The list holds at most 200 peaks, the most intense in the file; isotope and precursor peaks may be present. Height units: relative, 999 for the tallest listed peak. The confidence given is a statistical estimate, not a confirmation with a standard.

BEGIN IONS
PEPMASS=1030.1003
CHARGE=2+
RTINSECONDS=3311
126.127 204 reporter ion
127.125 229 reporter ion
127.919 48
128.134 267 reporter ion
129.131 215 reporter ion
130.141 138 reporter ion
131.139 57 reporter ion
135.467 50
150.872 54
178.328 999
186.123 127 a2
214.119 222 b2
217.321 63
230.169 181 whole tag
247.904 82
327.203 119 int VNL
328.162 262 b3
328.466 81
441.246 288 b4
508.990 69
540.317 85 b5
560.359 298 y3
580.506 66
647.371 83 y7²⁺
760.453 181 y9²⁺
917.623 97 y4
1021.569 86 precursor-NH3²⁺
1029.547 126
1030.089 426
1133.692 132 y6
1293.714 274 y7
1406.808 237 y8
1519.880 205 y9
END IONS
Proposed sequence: NVNLVLLC(cam)SEK(tmt)PSK(tmt) (prob. 0.99)
Modified residues: carbamidomethylation on C8, a TMT 6/10/11-plex tag on K11 and a TMT 6/10/11-plex tag on K14; Monoisotopic mass: 2058.1913 Da; Bonds covered: 9 of 13; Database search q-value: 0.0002; Organism: Homo sapiens; Order not shown by the fragments: N1-V2, S9-E10, P12-K14

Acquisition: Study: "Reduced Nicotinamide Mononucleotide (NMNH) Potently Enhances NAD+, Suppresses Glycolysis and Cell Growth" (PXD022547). Sample organism: Homo sapiens. Sample conditions: material: cultured cells. Enzyme used for proteolysis: trypsin. For these measurements the instrument was Orbitrap Fusion Lumos and fragmentation was done by HCD.